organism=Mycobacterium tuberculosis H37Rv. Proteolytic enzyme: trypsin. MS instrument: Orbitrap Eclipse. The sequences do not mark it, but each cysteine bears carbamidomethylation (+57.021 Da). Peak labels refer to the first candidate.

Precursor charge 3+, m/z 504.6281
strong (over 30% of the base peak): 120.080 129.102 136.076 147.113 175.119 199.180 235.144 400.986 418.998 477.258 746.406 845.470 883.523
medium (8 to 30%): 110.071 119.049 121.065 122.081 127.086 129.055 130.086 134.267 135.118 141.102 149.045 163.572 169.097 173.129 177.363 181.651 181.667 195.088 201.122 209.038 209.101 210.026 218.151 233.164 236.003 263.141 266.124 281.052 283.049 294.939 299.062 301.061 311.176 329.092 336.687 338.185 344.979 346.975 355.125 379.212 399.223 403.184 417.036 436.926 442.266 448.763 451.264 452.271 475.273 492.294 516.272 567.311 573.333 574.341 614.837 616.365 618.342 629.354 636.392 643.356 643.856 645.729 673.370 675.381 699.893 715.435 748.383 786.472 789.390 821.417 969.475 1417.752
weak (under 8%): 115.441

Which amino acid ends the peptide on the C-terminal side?
Lysine, written K.

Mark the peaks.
{"110.071": "imm. H", "129.102": "y1-H2O", "130.086": "y1-NH3", "147.113": "y1", "199.180": "a2", "201.122": "y2-NH3", "218.151": "y2", "266.124": "int. GHA", "379.212": "int. LGHA", "399.223": "b8 2+", "403.184": "int. GHAH", "442.266": "y9 2+", "448.763": "b9 2+", "492.294": "b5", "567.311": "int. PAVVEA", "614.837": "y12 2+", "616.365": "y6", "629.354": "b6", "643.356": "y13 2+", "643.856": "y13 2+ 13C", "699.893": "y14 2+", "715.435": "y7", "786.472": "y8", "883.523": "y9"}

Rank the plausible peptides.
ILGHAHPAVVEAVAK (99%)

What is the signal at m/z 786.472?
Identity of m/z 786.472: y8 - the last 8 residues (AVVEAVAK), charge 1+.

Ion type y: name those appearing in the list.
y1, y2, y6, y7, y8, y9, y12, y13 and y14.

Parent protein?
Glutamate-1-semialdehyde 2,1-aminomutase (hemL, P9WMN9), residues 77 to 91.

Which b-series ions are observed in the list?
b5, b6, b8 and b9.